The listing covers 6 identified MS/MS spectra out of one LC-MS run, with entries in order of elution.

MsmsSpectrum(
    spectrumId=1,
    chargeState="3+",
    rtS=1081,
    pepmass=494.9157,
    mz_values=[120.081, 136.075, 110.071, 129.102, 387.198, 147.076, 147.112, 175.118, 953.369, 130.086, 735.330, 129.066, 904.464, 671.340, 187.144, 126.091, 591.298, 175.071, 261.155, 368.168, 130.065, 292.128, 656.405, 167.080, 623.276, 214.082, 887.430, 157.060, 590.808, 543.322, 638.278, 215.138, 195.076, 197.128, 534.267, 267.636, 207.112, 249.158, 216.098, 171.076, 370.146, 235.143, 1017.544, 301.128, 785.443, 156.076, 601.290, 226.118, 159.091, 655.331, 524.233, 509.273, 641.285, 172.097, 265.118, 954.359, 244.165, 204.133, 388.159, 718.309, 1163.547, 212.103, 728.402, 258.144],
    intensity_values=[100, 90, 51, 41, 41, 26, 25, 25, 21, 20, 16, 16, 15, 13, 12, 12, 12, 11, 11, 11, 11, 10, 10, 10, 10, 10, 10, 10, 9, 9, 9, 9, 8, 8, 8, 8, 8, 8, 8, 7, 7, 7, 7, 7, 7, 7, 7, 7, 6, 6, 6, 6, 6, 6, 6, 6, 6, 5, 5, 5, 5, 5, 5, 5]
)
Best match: SSGAYIFRPNENK (99%)
Formula: C65H99N19O21
Bond coverage: 7 of 12
Source protein: Alpha-mannosidase (LManII, Q8IPB7)
Order not fixed by the main ion series: G3-A4, F7-R8, P9-E11
Peak assignments: y1 147.112; y2 261.155; y5 601.290; y7 904.464; y8 1017.544; y8 2+ 509.273; y9 2+ 590.808; b2 175.071; y1-H2O 129.102; y1-NH3 130.086; y7-NH3 887.430; b2-H2O 157.060; b3-H2O 214.082; a2 147.076; int. SGA 216.098; int. GAY 292.128; Imm-F 120.081; Imm-Y 136.075

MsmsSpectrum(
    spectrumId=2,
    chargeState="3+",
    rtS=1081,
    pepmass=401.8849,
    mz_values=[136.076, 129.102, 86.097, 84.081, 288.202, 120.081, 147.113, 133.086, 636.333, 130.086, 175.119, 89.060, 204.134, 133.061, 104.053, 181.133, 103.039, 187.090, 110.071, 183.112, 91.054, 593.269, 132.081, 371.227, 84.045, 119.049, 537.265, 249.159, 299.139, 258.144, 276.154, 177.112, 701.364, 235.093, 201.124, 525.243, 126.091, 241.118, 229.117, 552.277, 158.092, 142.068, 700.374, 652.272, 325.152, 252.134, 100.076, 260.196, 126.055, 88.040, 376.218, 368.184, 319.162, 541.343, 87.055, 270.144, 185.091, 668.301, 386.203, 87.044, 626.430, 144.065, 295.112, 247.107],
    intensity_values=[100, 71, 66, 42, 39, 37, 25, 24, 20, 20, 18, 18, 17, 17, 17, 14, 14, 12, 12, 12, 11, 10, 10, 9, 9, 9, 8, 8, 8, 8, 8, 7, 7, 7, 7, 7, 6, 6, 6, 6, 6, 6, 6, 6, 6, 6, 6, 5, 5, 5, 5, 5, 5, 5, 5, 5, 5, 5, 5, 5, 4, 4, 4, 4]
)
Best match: YYLKPYTQK (99%)
Formula: C59H86N12O15
Bond coverage: 4 of 8
Source protein: Larval serum protein 1 gamma chain (Lsp1gamma, P11997)
Order not fixed by the main ion series: Y1-K4, T7-Q8
Peak assignments: y1 147.113; y3 376.218; y4 2+ 270.144; y5 636.333; y1-H2O 129.102; y1-NH3 130.086; y2-NH3 258.144; a2 299.139; Imm-Q-NH3 84.045; Imm-K-NH3 84.081; Imm-L/I 86.097; Imm-Y 136.076

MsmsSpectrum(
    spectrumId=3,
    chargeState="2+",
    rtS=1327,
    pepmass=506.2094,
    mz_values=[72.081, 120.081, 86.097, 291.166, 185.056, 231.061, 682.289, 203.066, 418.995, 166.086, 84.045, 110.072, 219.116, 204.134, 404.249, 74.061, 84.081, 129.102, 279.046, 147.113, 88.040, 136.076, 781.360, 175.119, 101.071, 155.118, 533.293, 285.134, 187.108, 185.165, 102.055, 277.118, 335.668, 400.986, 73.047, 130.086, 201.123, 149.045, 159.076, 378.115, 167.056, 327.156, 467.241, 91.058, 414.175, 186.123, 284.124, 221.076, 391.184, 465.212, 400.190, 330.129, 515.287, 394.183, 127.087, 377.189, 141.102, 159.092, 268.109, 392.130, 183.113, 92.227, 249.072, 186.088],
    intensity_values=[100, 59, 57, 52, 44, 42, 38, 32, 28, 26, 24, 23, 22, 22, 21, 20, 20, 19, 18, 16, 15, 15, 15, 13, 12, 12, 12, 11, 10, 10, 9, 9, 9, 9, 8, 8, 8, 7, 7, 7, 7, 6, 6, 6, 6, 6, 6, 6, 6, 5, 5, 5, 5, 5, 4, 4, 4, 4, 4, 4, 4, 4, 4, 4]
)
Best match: DDVC[+45.9877]EISGK (90%)
Source protein: Hemolectin (Hml, Q9U5D0)
Peak assignments: y1 147.113; y2 204.134; y3 291.166; y4 404.249; y5 533.293; y6 682.289; y7 781.360; y7 2+ 391.184; b2 231.061; b3 330.129; y1-H2O 129.102; y1-NH3 130.086; y2-H2O 186.123; y2-NH3 187.108; y5-H2O 515.287; a1 88.040; a2 203.066; int. IS-H2O 183.113; int. IS 201.123; int. VC[+45.9877]-CO 221.076; int. VC[+45.9877] 249.072; int. C[+45.9877]E 279.046; int. VC[+45.9877]E 378.115; int. C[+45.9877]EI 392.130; Imm-V 72.081; Imm-E-H2O 84.045; Imm-K-NH3 84.081; Imm-L/I 86.097; Imm-E 102.055

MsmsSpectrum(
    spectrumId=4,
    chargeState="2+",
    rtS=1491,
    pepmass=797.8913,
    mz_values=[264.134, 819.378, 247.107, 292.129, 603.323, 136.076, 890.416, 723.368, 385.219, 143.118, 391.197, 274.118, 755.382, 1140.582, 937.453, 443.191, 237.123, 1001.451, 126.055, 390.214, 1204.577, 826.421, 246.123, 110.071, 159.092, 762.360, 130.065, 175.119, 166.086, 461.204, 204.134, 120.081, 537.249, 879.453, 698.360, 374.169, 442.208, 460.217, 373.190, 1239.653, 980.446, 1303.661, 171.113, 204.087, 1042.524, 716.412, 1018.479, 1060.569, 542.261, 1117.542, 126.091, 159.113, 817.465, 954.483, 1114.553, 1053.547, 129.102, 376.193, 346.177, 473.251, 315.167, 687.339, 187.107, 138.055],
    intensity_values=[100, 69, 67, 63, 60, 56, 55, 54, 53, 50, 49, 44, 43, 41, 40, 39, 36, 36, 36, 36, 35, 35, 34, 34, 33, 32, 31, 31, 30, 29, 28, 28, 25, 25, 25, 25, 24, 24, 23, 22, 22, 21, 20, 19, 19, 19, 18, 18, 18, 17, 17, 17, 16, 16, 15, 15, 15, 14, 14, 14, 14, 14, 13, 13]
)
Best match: QYVSVQAGPQM[+15.9949]WGK (99%)
Formula: C71H107N19O21S
Bond coverage: 10 of 13
Source protein: Hemolectin (Hml, Q9U5D0)
Order not fixed by the main ion series: Q1-Y2, P9-Q10, G13-K14
Peak assignments: y2 204.134; y3 390.214; y4 537.249; y6 762.360; y7 819.378; y8 890.416; y9 1018.479; y10 1117.542; y11 1204.577; b2 292.129; b3 391.197; y1-H2O 129.102; y2-NH3 187.107; y4-CH4SO 473.251; y6-CH4SO 698.360; y7-CH4SO 755.382; y8-CH4SO 826.421; y9-CH4SO 954.483; y9-NH3 1001.451; y10-CH4SO 1053.547; y11-CH4SO 1140.582; y12-CH4SO 1239.653; b2-H2O 274.118; b3-H2O 373.190; b3-NH3 374.169; b4-H2O 460.217; b4-NH3 461.204; a2 264.134; int. SVQ 315.167; Imm-Y 136.076; Imm-W 159.092

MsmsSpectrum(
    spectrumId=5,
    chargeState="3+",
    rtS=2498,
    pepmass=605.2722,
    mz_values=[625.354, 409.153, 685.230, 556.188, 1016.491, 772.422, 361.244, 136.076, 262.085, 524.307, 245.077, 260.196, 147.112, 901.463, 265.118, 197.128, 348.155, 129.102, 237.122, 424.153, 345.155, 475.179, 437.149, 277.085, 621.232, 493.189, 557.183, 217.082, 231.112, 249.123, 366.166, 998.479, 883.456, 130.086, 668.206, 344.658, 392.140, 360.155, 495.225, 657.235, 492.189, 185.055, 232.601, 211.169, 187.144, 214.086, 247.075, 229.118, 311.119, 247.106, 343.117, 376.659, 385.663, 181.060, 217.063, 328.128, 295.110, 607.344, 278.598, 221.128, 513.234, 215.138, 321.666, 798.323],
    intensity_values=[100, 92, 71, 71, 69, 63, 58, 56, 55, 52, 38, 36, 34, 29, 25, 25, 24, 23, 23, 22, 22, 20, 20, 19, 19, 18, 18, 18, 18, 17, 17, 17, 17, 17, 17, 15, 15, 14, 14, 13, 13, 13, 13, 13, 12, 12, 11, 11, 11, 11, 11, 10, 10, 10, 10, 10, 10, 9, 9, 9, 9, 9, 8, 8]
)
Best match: M[+15.9949]NFM[+15.9949]EIDEFTYTLK (99%)
Formula: C81H120N16O27S2
Bond coverage: 12 of 13
Source protein: Larval serum protein 1 alpha chain (Lsp1alpha, P11995)
Order not fixed by the main ion series: M1-N2
Peak assignments: y1 147.112; y2 260.196; y3 361.244; y4 524.307; y5 625.354; y6 772.422; y7 901.463; y8 1016.491; b2 262.085; b3 409.153; b4 556.188; b5 685.230; y1-H2O 129.102; y1-NH3 130.086; y5-H2O 607.344; y7-H2O 883.456; y8-H2O 998.479; b3-CH4SO 345.155; b4-CH4SO 492.189; b5-CH4SO 621.232; b5-NH3 668.206; a5 657.235; int. TL-CO 187.144; int. TL-H2O 197.128; int. TL 215.138; int. DE-CO 217.082; int. FT-CO 221.128; int. ID 229.118; int. FT-H2O 231.112; int. TY-CO 237.122; int. DE 245.077; int. TY-H2O 247.106; int. FT 249.123; int. TY 265.118; int. M[+15.9949]E 277.085; int. FM[+15.9949] 295.110; int. TYT-H2O 348.155; int. TYT 366.166; int. FM[+15.9949]E 424.153; int. DEFT 493.189; int. FTYT 513.234; Imm-Y 136.076

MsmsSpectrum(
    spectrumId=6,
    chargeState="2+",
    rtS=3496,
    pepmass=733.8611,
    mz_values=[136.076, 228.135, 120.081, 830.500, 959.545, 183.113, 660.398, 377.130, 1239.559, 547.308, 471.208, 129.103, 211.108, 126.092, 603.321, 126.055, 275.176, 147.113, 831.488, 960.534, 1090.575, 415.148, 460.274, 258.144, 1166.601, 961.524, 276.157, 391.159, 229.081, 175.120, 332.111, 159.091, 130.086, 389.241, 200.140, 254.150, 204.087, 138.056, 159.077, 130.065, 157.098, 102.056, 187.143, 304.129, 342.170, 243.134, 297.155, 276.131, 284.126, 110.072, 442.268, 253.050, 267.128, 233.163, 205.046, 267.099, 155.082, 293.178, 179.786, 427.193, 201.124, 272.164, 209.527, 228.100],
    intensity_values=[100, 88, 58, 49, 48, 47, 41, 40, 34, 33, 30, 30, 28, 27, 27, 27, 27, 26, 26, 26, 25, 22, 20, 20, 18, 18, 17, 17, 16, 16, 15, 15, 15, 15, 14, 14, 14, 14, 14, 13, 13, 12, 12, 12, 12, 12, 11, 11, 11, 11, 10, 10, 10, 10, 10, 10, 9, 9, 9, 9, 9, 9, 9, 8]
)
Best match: LNC[+45.9877]MEGILSALEK (90%)
Source protein: Lectin-22C (lectin-22C, B7YZU7)
Peak assignments: y1 147.113; y2 276.157; y3 389.241; y4 460.274; y5 547.308; y6 660.398; y8 830.500; y9 959.545; y10 1090.575; y11 1239.559; b2 228.135; b3 377.130; y1-H2O 129.103; y1-NH3 130.086; y2-H2O 258.144; y4-H2O 442.268; b2-NH3 211.108; a2 200.140; Imm-E 102.056

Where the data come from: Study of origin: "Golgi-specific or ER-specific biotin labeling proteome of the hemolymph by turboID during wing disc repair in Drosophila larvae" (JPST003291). Taxonomy: Drosophila melanogaster. Conditions of this sample: material: larval hemolymph; genotype: fat body Mgat2-V5-TurboID (Golgi-targeted); treatment: wing disc ablation. The proteins had been digested by trypsin. These are HCD spectra acquired on Q Exactive.